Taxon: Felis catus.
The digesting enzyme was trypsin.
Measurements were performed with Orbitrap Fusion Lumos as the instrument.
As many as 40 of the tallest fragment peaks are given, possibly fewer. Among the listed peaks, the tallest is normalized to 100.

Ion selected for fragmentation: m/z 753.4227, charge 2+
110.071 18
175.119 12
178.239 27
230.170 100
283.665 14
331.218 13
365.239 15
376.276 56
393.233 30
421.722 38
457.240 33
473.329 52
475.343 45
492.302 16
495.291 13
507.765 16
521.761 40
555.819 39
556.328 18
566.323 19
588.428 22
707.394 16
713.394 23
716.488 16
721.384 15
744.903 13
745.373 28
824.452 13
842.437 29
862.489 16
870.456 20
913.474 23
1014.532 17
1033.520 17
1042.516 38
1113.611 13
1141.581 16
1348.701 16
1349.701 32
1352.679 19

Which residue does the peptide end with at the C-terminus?
K, lysine.

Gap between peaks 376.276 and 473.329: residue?
The match is proline (P): gap 97.053, residue mass 97.053.

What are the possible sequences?
[TMT6plex]-YVSQYYPK[TMT6plex]
Est. probability: 0.99

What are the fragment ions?
tag ion 230.17
a1 365.24
y1 376.28
b1 393.23
y2 473.33
b2 492.30
b4 707.39
b5 870.46
b6 1033.52
y7 1113.61

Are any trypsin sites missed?
No site was missed.

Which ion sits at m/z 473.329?
m/z 473.329 corresponds to y2, i.e. the last 2 residues (PK), charge 1+.

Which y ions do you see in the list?
y1, y2 and y7.

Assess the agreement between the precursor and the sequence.
Calculated m/z: 753.4239; error: -1.5 ppm.